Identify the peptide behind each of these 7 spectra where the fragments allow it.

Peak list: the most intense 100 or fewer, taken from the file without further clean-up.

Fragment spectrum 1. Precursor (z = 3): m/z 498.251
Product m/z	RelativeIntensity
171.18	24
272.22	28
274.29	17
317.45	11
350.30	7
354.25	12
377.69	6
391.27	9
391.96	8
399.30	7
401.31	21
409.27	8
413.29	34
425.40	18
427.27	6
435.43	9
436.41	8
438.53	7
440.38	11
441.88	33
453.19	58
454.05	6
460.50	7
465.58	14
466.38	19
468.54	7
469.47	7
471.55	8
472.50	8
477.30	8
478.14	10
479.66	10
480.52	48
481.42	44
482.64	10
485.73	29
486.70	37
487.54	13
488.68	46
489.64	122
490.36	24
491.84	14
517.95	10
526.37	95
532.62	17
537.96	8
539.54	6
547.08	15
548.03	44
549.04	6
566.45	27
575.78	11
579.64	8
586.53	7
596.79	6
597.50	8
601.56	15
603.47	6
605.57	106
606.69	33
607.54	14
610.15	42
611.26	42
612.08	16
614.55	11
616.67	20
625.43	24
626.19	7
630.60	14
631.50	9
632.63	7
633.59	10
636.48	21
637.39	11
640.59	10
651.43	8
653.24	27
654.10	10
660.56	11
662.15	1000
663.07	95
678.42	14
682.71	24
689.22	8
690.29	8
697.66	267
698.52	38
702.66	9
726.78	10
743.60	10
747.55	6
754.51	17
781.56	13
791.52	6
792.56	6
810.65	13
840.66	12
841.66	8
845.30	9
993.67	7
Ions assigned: b(2) (171.18); y(2) (272.22); y(3) (401.31); y(8)^2+ (490.36); y(9)^2+ (548.03); y(10)^2+ (605.57); y(11)^2+ (662.15); y(12)^2+ (697.66)
Candidate: VALDDHVENVEPR
How sure: 90%
Monoisotopic mass: 1491.7318 Da; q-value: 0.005; Residues whose order the peaks leave open: H6-V10, P12-R13

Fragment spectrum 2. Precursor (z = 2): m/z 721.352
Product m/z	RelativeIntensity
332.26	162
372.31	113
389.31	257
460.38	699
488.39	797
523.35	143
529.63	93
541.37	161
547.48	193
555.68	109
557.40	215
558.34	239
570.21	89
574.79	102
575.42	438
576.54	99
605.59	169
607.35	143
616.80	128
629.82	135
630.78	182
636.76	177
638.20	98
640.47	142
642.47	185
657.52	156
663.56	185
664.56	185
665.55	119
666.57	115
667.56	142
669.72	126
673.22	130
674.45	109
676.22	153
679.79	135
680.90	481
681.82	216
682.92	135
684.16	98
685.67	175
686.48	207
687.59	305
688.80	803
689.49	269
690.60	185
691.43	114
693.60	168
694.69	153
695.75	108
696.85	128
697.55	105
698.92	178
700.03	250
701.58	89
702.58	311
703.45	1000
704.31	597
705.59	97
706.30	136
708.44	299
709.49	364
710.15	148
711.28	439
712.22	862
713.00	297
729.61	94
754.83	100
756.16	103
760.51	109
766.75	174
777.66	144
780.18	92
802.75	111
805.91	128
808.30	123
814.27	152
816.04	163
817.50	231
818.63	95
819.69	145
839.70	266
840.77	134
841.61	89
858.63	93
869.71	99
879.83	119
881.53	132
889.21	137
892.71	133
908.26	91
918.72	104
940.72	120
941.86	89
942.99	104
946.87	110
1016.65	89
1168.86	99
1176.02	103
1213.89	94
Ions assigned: none
Candidate: unidentified

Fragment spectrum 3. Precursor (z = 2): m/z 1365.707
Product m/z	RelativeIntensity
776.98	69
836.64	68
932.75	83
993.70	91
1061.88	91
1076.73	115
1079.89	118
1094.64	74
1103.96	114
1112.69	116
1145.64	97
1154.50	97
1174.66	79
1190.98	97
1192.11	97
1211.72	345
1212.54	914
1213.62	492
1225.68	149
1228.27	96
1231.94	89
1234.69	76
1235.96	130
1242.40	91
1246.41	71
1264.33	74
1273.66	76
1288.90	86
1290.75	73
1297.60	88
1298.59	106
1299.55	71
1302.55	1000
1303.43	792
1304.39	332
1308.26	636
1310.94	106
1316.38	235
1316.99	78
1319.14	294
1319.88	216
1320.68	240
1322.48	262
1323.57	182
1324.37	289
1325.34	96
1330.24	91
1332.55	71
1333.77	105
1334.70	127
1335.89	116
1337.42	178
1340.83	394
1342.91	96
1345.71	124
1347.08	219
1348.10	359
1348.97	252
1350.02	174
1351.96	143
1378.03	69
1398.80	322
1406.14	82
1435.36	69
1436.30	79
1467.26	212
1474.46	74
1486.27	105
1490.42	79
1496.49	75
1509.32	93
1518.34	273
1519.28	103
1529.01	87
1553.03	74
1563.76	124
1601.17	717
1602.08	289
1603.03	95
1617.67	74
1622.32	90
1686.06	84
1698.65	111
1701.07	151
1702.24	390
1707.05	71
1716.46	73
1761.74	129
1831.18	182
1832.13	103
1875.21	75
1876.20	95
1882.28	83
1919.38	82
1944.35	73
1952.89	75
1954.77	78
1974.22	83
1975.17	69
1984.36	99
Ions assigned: y(9) (932.75); y(10) (1061.88); y(11) (1174.66); y(15) (1601.17); y(15) M+1 (1602.08); y(16) (1702.24); y(17) (1831.18); y(17) M+1 (1832.13); y(18) (1944.35); b(19) (1984.36)
Candidate: ITAATLSELETPSELLENAGSIVDTR
How sure: 45%

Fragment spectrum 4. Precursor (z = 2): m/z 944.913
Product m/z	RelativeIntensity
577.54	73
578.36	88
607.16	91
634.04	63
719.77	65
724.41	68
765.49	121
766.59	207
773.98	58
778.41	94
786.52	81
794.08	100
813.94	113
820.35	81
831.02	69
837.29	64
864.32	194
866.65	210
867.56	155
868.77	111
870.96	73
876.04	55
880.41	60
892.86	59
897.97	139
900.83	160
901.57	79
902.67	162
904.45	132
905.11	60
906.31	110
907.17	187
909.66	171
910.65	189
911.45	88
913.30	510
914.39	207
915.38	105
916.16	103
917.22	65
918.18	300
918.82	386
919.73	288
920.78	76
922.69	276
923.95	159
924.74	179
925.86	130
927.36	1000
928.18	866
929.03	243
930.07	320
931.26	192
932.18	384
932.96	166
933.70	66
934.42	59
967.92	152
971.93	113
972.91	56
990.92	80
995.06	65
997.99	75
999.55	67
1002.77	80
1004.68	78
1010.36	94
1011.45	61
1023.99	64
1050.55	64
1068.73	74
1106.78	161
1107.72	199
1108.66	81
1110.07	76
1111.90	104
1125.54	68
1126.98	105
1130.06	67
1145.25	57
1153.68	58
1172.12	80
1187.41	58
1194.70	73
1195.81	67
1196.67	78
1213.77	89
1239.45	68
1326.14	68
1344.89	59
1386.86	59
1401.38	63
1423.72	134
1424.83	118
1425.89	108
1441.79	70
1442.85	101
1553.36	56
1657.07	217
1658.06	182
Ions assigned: none
Candidate: not identified

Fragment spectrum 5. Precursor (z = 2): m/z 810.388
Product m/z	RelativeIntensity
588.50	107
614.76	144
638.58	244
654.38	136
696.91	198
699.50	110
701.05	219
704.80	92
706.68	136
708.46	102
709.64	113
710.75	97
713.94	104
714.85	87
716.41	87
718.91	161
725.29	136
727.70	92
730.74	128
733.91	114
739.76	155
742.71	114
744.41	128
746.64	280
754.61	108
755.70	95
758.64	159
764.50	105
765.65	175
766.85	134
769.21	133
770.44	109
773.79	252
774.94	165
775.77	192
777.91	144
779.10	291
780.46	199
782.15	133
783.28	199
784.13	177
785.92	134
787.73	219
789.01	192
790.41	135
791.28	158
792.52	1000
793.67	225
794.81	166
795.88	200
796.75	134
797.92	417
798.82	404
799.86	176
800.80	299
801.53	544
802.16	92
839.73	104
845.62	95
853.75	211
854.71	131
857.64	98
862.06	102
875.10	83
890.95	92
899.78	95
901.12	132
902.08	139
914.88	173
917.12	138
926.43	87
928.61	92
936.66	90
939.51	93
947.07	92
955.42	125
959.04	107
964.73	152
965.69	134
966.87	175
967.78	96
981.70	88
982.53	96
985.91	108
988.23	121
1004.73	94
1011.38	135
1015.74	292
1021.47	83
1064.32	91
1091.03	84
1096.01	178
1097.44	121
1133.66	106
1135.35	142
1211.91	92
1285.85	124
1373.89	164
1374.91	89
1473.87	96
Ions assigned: none
Candidate: not identified

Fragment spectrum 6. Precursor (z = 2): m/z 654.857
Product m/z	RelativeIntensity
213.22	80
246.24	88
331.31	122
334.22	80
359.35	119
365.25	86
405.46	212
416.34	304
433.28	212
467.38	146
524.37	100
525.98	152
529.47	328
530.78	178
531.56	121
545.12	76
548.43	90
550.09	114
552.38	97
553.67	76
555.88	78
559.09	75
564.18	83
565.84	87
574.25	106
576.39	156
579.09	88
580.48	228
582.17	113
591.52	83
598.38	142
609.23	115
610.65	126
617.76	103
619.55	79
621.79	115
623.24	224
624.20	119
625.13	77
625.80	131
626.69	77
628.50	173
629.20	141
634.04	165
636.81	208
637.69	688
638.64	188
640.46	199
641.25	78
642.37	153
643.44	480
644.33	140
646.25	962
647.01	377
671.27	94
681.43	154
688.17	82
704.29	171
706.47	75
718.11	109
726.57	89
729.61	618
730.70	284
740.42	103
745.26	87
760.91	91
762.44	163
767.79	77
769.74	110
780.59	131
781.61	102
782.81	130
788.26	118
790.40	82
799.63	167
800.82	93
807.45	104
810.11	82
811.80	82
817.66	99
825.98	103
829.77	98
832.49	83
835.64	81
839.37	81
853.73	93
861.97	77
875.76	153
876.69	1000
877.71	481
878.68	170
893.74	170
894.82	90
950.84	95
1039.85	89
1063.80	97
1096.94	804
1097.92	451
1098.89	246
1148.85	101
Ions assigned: none
Candidate: unknown

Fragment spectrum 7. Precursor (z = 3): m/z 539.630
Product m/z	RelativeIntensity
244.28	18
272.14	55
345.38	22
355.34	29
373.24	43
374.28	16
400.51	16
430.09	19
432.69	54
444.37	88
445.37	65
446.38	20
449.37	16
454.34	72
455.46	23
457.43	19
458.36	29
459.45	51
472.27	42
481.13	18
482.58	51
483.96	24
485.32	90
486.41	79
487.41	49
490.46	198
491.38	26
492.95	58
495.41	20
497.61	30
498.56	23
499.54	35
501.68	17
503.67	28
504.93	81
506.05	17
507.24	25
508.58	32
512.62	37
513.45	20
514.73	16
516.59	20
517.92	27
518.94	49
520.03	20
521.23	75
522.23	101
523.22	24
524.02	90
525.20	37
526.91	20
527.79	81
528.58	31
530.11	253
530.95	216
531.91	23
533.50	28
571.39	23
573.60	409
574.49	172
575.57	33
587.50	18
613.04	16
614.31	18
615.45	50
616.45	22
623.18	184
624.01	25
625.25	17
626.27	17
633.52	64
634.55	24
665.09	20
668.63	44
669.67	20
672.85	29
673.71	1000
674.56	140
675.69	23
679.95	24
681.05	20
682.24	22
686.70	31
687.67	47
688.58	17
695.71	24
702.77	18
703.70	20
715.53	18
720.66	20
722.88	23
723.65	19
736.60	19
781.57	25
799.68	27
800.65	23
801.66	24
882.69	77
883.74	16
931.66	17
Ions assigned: b(3) (272.14); b(4) (373.24); b(4) M+1 (374.28); b(5) (472.27); y(8)^2+ (524.02); b(6) (571.39); y(9)^2+ (573.60); y(10)^2+ (623.18); y(11)^2+ (673.71)
Candidate: DGVTVVEQRPVVYR
How sure: 95%
Monoisotopic mass: 1615.8682 Da; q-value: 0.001; Residues whose order the peaks leave open: D1-V3, E7-R14

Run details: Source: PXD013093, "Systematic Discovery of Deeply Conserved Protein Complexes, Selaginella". Organism of origin: Selaginella moellendorffii. Co-fractionation mass spectrometry of a native protein extract from the spike moss Selaginella moellendorffii to discover conserved protein complexes. One extract from green tissue was separated by size exclusion chromatography and by a triple-column ion exchange series, and each fraction was analysed by LC-MS/MS. Protein cleavage by trypsin. Acquired on Orbitrap Fusion Lumos. Expect fragment mass errors of up to 0.5 m/z.